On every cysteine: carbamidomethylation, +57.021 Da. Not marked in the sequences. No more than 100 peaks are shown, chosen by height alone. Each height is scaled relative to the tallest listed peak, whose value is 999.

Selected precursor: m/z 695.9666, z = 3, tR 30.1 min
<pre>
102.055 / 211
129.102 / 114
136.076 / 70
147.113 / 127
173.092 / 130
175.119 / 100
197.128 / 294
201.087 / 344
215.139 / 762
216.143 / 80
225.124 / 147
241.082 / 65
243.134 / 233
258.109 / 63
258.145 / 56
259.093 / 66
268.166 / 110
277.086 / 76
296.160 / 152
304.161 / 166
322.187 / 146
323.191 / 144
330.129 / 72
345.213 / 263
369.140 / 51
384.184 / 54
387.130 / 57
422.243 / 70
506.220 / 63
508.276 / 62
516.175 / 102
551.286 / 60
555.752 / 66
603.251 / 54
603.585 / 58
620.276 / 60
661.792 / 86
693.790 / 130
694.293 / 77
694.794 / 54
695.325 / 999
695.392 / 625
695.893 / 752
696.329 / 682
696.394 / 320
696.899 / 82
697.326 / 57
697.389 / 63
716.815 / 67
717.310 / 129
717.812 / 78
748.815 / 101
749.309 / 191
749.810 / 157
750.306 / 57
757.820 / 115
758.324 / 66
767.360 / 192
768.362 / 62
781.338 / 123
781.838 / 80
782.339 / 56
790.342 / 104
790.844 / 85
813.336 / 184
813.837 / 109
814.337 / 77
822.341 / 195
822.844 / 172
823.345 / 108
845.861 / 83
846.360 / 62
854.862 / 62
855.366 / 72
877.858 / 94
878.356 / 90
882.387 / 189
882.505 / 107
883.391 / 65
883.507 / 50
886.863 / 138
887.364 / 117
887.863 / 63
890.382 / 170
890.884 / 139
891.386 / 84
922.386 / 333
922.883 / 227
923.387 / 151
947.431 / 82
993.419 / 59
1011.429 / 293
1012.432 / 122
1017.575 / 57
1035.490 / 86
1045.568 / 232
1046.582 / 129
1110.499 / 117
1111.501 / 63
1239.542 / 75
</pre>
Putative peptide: ELAEEQM[Oxidation]EVEDSEEM[Oxidation]KK (99%)
Modified residues: oxidation on M7 and oxidation on M15
Monoisotopic mass: 2084.8766 Da
Intensity explained: 55%
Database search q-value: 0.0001
Protein's organism: Mus musculus
Neutral mass: 2084.878 Da
Ions assigned: 147.113 [y(1) +K]; 422.243 [y(3) +M[Oxidation]K]; 551.286 [y(4) +E]; 767.360 [y(6) +SE]; 384.184 [y(6)²⁺]; 882.387 [y(7) +D]; 1011.429 [y(8) +E]; 506.220 [y(8)²⁺]; 1110.499 [y(9) +V]; 555.752 [y(9)²⁺]; 1239.542 [y(10) +E]; 620.276 [y(10)²⁺]; 693.790 [y(11)²⁺ +M[Oxidation]]; 757.820 [y(12)²⁺ +Q]; 822.341 [y(13)²⁺ +E]; 886.863 [y(14)²⁺ +E]; 922.386 [y(15)²⁺ +A]; 243.134 [b(2) +EL]; 129.102 [y(1)-H2O]; 947.431 [y(8)-CH4SO]; 993.419 [y(8)-H2O]; 661.792 [y(11)-CH4SO²⁺]; 748.815 [y(12)-H2O²⁺]; 749.309 [y(12)-NH3²⁺]; 790.342 [y(13)-CH4SO²⁺]; 813.336 [y(13)-H2O²⁺]; 854.862 [y(14)-CH4SO²⁺]; 877.858 [y(14)-H2O²⁺]; 890.382 [y(15)-CH4SO²⁺]; 225.124 [b(2)-H2O]; 296.160 [b(3)-H2O]; 102.055 [a(1)]; 215.139 [a(2)]; 173.092 [int AE-CO]; 201.087 [int AE]; 241.082 [int EE-H2O]; 258.109 [int EQ]; 259.093 [int EE]; 277.086 [int M[Oxidation]E]; 330.129 [int AEE]; 216.143 [a(2)+i]; 694.293 [y(11)²⁺+i]; 694.794 [y(11)²⁺+2i]; 749.810 [y(12)-NH3²⁺+i]; 750.306 [y(12)-NH3²⁺+2i]; 758.324 [y(12)²⁺+i]; 768.362 [y(6)+i]; 790.844 [y(13)-CH4SO²⁺+i]; 813.837 [y(13)-H2O²⁺+i]; 814.337 [y(13)-H2O²⁺+2i]; 822.844 [y(13)²⁺+i]; 823.345 [y(13)²⁺+2i]; 855.366 [y(14)-CH4SO²⁺+i]; 878.356 [y(14)-H2O²⁺+i]; 883.391 [y(7)+i]; 887.364 [y(14)²⁺+i]; 887.863 [y(14)²⁺+2i]; 890.884 [y(15)-CH4SO²⁺+i]; 891.386 [y(15)-CH4SO²⁺+2i]; 922.883 [y(15)²⁺+i]; 923.387 [y(15)²⁺+2i]; 1012.432 [y(8)+i]; 1111.501 [y(9)+i]
Probable co-eluting peptide: RVEPTVTVYPTK (2+, m/z 695.39): 345.213 [y(3)]; 508.276 [y(4)]; 882.505 [b(8)]; 1045.568 [b(9)]

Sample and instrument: Source organism: Mus musculus. Sample conditions: strain: T. gondii ME49 expressing GFP and luciferase; material: bone marrow-derived dendritic cells; treatment: Toxoplasma gondii infection; time: 2 h post-infection. Cleaved with trypsin. Run on Q Exactive HF, fragmented with HCD.